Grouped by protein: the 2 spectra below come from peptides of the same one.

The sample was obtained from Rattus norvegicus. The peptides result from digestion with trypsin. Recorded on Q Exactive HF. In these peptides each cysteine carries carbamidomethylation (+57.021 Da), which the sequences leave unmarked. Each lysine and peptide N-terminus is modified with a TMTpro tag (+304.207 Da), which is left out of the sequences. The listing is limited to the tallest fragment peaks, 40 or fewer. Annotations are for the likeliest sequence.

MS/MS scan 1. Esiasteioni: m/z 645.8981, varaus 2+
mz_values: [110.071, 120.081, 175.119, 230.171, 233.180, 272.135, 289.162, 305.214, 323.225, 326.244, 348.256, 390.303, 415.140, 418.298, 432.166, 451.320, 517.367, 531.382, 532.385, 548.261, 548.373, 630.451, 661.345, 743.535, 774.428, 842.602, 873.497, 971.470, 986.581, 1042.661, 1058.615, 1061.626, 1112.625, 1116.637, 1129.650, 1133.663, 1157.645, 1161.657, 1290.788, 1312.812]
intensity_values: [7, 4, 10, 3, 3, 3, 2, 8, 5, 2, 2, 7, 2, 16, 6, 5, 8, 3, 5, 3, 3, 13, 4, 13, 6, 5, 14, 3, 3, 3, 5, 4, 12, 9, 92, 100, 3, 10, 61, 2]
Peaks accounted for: 175.119 is y1, 289.162 is y2, 548.261 is y4, 661.345 is y5, 774.428 is y6, 873.497 is y7, 418.298 is b1, 517.367 is b2, 630.451 is b3, 743.535 is b4, 842.602 is b5, 272.135 is y2-NH3, 432.166 is y3-NH3, 390.303 is a1, 1290.788 is p, 326.244 is internal-VLL, 305.214 is tag ion
Match: IVLLVCNR
P(correct): 99%

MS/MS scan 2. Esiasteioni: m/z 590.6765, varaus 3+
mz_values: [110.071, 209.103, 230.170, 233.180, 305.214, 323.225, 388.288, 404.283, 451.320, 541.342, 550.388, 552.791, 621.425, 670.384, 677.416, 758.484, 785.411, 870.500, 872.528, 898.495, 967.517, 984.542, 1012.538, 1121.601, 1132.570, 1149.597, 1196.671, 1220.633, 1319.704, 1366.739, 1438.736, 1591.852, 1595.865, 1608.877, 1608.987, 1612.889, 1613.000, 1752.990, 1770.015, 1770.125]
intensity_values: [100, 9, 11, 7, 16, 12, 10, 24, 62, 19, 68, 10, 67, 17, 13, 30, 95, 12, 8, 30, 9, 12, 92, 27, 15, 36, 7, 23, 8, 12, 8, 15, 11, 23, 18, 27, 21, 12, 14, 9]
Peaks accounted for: 451.320 is y1, 550.388 is y2, 621.425 is y3, 758.484 is y4, 872.528 is y5, 1366.739 is y9, 404.283 is b1, 541.342 is b2, 670.384 is b3, 785.411 is b4, 898.495 is b5, 1012.538 is b6, 1149.597 is b7, 1220.633 is b8, 1319.704 is b9, 1132.570 is b7-NH3, 870.500 is a5, 984.542 is a6, 1121.601 is a7, 1770.015 is p, 209.103 is internal-HA, 110.071 is immonium H, 305.214 is tag ion
Match: VHEDLNHAVK
P(correct): 99%

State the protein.
ubiquitinyl hydrolase 1 (Usp31, D3ZU27).

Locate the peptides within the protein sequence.
VHEDLNHAVK (237-246), IVLLVCNR (452-459).

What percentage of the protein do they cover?
18 out of 1349 residues (1%).